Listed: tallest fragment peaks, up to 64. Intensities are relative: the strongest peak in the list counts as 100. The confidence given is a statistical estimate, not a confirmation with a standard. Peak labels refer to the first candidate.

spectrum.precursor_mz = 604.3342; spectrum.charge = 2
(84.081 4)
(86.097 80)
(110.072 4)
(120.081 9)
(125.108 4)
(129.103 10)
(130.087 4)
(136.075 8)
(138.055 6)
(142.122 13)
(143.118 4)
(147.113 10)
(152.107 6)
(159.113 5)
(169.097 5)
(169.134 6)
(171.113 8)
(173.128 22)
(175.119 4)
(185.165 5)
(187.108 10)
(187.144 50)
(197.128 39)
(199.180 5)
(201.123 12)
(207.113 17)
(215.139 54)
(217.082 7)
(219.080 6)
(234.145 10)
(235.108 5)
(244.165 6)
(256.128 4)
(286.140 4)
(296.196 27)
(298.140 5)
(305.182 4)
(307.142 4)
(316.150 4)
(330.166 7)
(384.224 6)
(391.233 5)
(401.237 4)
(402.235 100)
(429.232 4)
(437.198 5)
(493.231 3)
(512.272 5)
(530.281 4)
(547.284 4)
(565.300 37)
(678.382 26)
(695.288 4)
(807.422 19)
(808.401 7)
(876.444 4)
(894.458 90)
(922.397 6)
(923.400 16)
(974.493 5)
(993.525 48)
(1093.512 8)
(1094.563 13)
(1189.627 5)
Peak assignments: 147.11 = y1, 234.15 = y2, 305.18 = y3, 402.24 = y4, 565.30 = y5, 678.38 = y6, 807.42 = y7, 894.46 = y8, 993.53 = y9, 1094.56 = y10, 215.14 = b2, 401.24 = b4, 530.28 = b5, 129.10 = y1-H2O, 130.09 = y1-NH3, 384.22 = y4-H2O, 547.28 = y5-H2O, 876.44 = y8-H2O, 197.13 = b2-H2O, 296.20 = b3-H2O, 512.27 = b5-H2O, 187.14 = a2, 159.11 = internal VS-CO, 169.10 = internal PA, 173.13 = internal TV-CO, 187.11 = internal VS, 201.12 = internal TV, 217.08 = internal SE, 256.13 = internal PAS, 298.14 = internal VSE-H2O, 316.15 = internal VSE, 330.17 = internal SEI, 429.23 = internal VSEI, 493.23 = internal SEIY, 84.08 = immonium K-NH3, 86.10 = immonium L/I, 136.08 = immonium Y
Best candidate: LTVSEIYPASK (confidence 0.99)
Modified residues: none | Theoretical neutral mass: 1206.6496 Da | Precursor error: +3.5 ppm | Backbone bonds with an ion: 10 of 10 | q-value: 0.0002

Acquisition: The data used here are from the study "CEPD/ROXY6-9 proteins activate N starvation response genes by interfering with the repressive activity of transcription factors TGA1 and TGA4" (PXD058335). In terms of species, the sample is from Arabidopsis thaliana. Sample conditions: strain: Col-0; material: root; treatment: biotin 150 µM, 1 h; extract: streptavidin pull-down of biotinylated proteins. For digestion, trypsin was used. MS instrument: Q Exactive HF. Fragment peaks have been charge-reduced to 1+ wherever their charge could be determined.